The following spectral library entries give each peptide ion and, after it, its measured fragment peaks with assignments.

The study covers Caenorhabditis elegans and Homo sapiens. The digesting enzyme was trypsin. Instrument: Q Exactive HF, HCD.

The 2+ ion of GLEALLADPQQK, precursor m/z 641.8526
(101.071, 100) imm Q
(102.055, 280) imm E
(102.091, 224)
(110.071, 242)
(120.081, 264)
(129.066, 68)
(129.102, 248) y1-H2O
(130.065, 73)
(130.086, 232) y1-NH3
(132.081, 67)
(136.076, 542)
(143.118, 596) a2
(147.113, 299) y1
(155.081, 125)
(157.133, 399)
(159.091, 303)
(170.060, 72)
(171.113, 458) b2
(173.092, 93)
(175.119, 244)
(181.096, 148)
(183.076, 95)
(183.112, 73)
(185.128, 266)
(185.165, 327)
(187.144, 70)
(197.128, 95)
(199.181, 63)
(201.087, 183)
(201.123, 210)
(213.159, 112)
(215.139, 80)
(226.119, 139)
(257.161, 65) y2-H2O
(258.145, 77) y2-NH3
(260.197, 66)
(268.166, 69)
(269.150, 61)
(275.171, 171) y2
(292.129, 127)
(300.154, 248) b3
(303.666, 63)
(314.169, 189) internal-LEA
(340.247, 148)
(354.178, 134) internal-PQQ
(371.191, 268) b4
(385.271, 187)
(439.257, 96)
(456.282, 89) a5
(465.247, 81)
(483.257, 62) y4-NH3
(484.274, 122) b5
(500.282, 999) y4
(573.330, 63)
(615.309, 96) y5
(652.307, 66)
(686.348, 198) y6
(765.391, 119)
(789.409, 82)
(799.430, 200) y7
(912.512, 94) y8
(959.511, 76)
(983.554, 64) y9
(992.521, 162)
Certainty: firm, 99%

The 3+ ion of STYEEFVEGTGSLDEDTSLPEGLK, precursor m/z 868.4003
(189.086, 100) b2
(201.122, 81) internal-SL
(202.082, 44)
(217.081, 124) internal-DT
(217.135, 50)
(219.148, 59) internal-FV-CO
(227.101, 77) internal-PE
(229.117, 115) internal-VE
(237.122, 40) internal-TY-CO
(240.133, 54) internal-GSL-H2O
(244.164, 88)
(245.075, 78) internal-DE
(247.143, 43) internal-FV
(258.143, 44) internal-GSL
(259.091, 42) internal-EE
(265.117, 65) internal-TY
(277.118, 67) internal-EF
(284.123, 110) internal-PEG
(288.898, 40)
(293.112, 174) internal-YE
(303.634, 177)
(317.217, 173) y3
(334.137, 116) b3-H2O
(346.124, 48) internal-EDT
(369.212, 106)
(396.148, 55)
(397.205, 71) internal-LPEG
(406.160, 46) internal-EEF
(415.224, 41)
(422.154, 140) internal-YEE
(445.169, 40)
(446.258, 57) y4
(463.183, 51) b4-H2O
(481.189, 65) b4
(525.299, 49) y5-H2O
(543.312, 999) y5
(569.222, 41) internal-YEEF
(592.227, 79) b5-H2O
(610.230, 86) b5
(642.278, 45)
(656.398, 155) y6
(660.287, 46)
(721.271, 43)
(739.289, 68) b6-H2O
(743.428, 208) y7
(745.413, 51)
(746.395, 41)
(752.385, 43)
(757.302, 52) b6
(844.479, 171) y8
(845.470, 98)
(856.366, 63) b7
(900.450, 45)
(959.501, 170) y9
(967.398, 43) b8-H2O
(995.476, 55)
(1071.520, 42) y10-NH3
(1088.543, 113) y10
(1095.557, 55)
(1185.558, 41) y11-H2O
(1186.551, 43) y11-NH3
(1203.568, 200) y11
(1316.651, 72) y12
(1403.641, 41)
Certainty: firm, 99%